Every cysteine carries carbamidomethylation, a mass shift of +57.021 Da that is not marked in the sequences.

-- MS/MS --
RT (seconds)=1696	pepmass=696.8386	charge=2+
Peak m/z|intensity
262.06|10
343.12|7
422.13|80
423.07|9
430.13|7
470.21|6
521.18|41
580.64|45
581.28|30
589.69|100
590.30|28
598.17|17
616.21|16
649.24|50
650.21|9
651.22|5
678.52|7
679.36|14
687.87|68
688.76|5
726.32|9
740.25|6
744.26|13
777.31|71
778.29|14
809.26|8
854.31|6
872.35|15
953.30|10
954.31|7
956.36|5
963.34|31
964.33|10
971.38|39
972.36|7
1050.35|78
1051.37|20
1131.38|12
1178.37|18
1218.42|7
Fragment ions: 262.06 -> y2 | 422.13 -> y3 | 521.18 -> y4 | 649.24 -> y5 | 777.31 -> y6 | 963.34 -> y7 | 1050.35 -> y8 | 1178.37 -> y9 | 589.69 -> y9 2+ | 343.12 -> b3 | 430.13 -> b4 | 616.21 -> b5 | 744.26 -> b6 | 872.35 -> b7 | 971.38 -> b8 | 1131.38 -> b9 | 1218.42 -> b10 | 580.64 -> y9-H2O 2+ | 598.17 -> b5-H2O | 726.32 -> b6-H2O | 854.31 -> b7-H2O | 953.30 -> b8-H2O | 687.87 -> p-H2O 2+ | 423.07 -> y3 M+1 | 650.21 -> y5 M+1 | 778.29 -> y6 M+1 | 964.33 -> y7 M+1 | 972.36 -> b8 M+1 | 1051.37 -> y8 M+1
Best match: TLQSWQQVCSR (confidence 99%)
Elemental formula: C58H93N19O19S | Matched intensity: 87% | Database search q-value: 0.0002

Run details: Sample conditions: run type: standard; material: synthetic tryptic peptide pool. Peptides were fragmented with CID and the spectra were recorded on Orbitrap Fusion ETD. The fragment scans are low resolution (about ±0.5 m/z). These are synthetic peptides, not a digest.